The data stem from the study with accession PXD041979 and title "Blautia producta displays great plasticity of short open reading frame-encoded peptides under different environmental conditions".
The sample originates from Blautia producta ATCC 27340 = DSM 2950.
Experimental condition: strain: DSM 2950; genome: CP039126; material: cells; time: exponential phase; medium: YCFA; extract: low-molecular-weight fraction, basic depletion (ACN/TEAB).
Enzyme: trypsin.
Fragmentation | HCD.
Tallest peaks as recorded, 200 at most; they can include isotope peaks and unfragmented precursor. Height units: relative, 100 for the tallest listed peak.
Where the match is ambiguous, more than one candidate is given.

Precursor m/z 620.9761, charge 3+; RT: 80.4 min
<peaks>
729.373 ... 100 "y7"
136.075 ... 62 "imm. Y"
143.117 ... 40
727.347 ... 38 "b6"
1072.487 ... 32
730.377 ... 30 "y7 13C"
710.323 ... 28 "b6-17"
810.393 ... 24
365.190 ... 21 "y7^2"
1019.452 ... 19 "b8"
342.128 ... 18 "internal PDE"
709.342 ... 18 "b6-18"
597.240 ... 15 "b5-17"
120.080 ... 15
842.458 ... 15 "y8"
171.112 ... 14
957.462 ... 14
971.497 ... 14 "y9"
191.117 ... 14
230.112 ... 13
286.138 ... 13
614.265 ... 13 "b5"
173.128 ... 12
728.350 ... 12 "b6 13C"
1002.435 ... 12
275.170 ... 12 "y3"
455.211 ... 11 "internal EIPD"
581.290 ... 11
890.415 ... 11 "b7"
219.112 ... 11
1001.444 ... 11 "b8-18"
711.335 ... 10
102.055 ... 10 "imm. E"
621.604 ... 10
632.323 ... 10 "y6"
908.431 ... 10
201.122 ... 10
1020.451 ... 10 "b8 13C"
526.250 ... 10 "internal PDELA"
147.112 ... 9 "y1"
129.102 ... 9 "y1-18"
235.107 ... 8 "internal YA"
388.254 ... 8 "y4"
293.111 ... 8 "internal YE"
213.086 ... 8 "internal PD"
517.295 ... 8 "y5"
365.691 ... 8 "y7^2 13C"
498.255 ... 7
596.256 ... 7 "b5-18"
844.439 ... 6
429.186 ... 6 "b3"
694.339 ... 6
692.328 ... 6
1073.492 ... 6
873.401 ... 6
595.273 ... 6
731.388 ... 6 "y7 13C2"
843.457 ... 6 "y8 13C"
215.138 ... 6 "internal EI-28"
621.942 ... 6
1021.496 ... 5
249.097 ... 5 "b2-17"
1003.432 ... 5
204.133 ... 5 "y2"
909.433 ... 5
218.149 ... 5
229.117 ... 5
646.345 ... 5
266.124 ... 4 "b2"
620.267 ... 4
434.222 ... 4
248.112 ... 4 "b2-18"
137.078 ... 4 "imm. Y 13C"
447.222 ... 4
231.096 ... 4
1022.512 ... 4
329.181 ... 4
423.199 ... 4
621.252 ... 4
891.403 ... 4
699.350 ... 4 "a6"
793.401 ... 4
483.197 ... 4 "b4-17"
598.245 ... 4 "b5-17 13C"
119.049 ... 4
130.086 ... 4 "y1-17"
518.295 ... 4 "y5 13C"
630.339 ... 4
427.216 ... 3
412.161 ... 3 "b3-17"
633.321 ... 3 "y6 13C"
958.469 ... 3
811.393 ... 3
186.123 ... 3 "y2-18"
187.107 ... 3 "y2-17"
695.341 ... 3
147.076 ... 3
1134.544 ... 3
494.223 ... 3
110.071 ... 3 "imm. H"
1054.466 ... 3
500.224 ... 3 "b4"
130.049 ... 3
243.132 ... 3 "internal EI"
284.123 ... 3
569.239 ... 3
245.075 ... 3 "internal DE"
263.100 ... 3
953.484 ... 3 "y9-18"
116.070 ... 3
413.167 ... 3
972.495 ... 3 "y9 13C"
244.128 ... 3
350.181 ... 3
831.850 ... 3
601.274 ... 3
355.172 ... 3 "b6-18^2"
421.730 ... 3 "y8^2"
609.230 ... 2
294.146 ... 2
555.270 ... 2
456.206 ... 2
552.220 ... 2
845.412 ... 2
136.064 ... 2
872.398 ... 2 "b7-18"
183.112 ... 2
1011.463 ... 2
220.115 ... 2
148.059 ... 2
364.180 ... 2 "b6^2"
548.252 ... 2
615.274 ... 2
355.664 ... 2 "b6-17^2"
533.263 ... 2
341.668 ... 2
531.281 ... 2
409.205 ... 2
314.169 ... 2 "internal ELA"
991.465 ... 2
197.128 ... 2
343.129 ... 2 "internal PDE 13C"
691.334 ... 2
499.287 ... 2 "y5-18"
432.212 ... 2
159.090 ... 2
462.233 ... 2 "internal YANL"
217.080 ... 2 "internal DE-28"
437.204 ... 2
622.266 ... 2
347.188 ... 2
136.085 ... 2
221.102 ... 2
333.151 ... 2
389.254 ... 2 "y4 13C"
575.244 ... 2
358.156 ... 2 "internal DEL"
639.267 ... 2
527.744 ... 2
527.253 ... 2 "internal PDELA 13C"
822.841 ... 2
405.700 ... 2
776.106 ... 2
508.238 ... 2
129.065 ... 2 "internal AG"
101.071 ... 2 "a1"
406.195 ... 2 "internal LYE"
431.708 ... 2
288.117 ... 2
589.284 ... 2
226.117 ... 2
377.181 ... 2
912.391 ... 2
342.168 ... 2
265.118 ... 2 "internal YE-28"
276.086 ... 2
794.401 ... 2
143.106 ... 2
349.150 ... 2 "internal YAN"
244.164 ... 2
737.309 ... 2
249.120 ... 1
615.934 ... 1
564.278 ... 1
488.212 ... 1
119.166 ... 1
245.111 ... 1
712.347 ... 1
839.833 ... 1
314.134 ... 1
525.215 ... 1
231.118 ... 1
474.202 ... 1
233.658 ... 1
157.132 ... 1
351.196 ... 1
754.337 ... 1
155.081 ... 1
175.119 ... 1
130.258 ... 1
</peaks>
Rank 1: QHYANLYEIPDELAGK, probability 99%
Mods: none | Elemental formula: C84H125N21O27 | Calculated monoisotopic mass: 1859.9054 Da | Precursor error: +0.6 ppm | Bond coverage: 14 of 15 | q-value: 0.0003 | Protein match: HIT family protein (GXM18_12455, A0ABX6J881) | Protein positions: 45-60 | Species: Blautia producta | Order not fixed by the main ion series: Q1-H2
Probable co-eluting peptide: GIDFTQFSEAK (2+), giving b2 171.112, y2 218.149, b3 286.138, y3 347.188, y4 434.222, y5 581.290, y7 810.393, y8 957.462, y9 1072.487